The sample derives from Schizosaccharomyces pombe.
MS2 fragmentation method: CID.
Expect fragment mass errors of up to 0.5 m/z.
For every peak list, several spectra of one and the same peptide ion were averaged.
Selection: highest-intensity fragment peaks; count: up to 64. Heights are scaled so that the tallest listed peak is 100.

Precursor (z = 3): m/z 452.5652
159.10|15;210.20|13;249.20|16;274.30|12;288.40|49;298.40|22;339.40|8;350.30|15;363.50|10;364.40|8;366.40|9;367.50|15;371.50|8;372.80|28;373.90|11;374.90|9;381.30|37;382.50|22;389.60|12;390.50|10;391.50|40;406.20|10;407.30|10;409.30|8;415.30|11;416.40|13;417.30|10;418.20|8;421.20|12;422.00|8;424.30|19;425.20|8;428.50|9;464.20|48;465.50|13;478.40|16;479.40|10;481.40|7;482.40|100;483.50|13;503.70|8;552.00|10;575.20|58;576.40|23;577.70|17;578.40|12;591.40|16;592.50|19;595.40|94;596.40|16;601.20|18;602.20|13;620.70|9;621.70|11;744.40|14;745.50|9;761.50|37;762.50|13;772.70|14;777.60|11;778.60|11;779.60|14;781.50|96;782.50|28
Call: VAHACLVSPEAMK 85%
Modifications: none; Calculated mass: 1354.6737 Da; Share of listed intensity explained: 52%; Protein: Alanine--tRNA ligase (ala1, O13914); Protein positions: 894-906; Organism: Schizosaccharomyces pombe
Peaks accounted for:
ion	m/z
y4	478.40
y5	575.20
y5^2	288.40
y7	761.50
y7^2	381.30
b5	482.40
b6	595.40
b6^2	298.40
b8	781.50
b8^2	391.50
b5-H2O	464.20
b5 13C	483.50
b6 13C	596.40
y7 13C	762.50
b8 13C	782.50